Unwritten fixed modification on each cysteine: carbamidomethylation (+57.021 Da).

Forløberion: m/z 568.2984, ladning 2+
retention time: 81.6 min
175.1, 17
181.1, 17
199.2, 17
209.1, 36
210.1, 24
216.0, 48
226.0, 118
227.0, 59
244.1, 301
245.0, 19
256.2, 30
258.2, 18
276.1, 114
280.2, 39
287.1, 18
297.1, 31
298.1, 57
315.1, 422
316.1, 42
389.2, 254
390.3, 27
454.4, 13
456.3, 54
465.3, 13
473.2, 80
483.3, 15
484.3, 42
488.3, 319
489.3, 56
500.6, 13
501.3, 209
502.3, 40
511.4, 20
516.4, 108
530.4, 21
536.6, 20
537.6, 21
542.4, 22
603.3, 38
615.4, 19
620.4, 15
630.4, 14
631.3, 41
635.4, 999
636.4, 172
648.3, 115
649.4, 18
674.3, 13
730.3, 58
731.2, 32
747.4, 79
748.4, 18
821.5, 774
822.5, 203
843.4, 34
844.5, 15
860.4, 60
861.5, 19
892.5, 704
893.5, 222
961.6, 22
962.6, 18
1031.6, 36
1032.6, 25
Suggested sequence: NEAWFVITR (0.99)
Elemental formula: C53H78N14O14
Theoretical neutral mass: 1134.5822 Da
Mass error: +0.0 ppm
Bond coverage: 7 of 8
From protein: Mannnose-6 phosphate isomerase (pmi, Q600G3)
Position in protein: 113-121
Order not fixed by the main ion series: N1-E2
Assignments: 175.1 [y1]; 216.0 [a2]; 226.0 [b2-H2O]; 244.1 [b2]; 276.1 [y2]; 297.1 [b3-H2O]; 298.1 [b3-NH3]; 315.1 [b3]; 389.2 [y3]; 390.3 [y3 13C]; 473.2 [a4]; 484.3 [b4-NH3]; 488.3 [y4]; 489.3 [y4 13C]; 501.3 [b4]; 502.3 [b4 13C]; 631.3 [b5-NH3]; 635.4 [y5]; 636.4 [y5 13C]; 648.3 [b5]; 649.4 [b5 13C]; 730.3 [b6-NH3]; 731.2 [b6-NH3 13C]; 747.4 [b6]; 748.4 [b6 13C]; 821.5 [y6]; 822.5 [y6 13C]; 843.4 [b7-NH3]; 844.5 [b7-NH3 13C]; 860.4 [b7]; 861.5 [b7 13C]; 892.5 [y7]; 893.5 [y7 13C]; 961.6 [b8]

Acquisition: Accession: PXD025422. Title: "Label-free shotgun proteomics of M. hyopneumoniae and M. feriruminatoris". Species in the dataset: Mesomycoplasma hyopneumoniae 232 and Mycoplasma feriruminatoris. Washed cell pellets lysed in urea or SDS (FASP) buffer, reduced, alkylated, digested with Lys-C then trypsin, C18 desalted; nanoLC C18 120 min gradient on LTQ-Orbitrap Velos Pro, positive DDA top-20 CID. Protein digestion was performed with trypsin. MS instrument: LTQ Orbitrap Velos | fragmentation: CID. Fragments were measured at unit resolution, so match them within 0.5 m/z.